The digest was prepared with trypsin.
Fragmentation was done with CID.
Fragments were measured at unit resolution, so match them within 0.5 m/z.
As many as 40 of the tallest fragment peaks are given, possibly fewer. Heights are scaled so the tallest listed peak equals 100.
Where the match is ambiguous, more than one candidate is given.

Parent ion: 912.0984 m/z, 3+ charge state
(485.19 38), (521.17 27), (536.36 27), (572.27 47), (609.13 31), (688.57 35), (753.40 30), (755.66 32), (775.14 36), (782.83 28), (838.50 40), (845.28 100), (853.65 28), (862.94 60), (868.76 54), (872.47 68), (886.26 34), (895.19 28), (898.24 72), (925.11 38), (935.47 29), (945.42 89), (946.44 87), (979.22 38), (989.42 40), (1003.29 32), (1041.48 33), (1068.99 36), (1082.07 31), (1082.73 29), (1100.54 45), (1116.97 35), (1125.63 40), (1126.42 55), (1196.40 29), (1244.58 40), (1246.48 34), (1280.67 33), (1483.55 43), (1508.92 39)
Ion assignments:
485.19	y3+
572.27	y4+
845.28	y6+
1003.29	y17++
536.36	b4+
898.24	b8+
838.50	b15++
895.19	b16++
945.42	b17++
989.42	b18++
1082.07	b19++
1125.63	b20++
1280.67	b22++
521.17	y8-H2O++
Peptide call: DYKEPPPAPFFEAGELTSWSFYR
Confidence: fairly confident, 90%
Alternatives: none found
Modifications: none; Formula: C131H176N28O37; Monoisotopic mass: 2733.2751 Da; Explained intensity: 38%; Cleavages seen: 10 of 22; Measured neutral mass: 2733.273 Da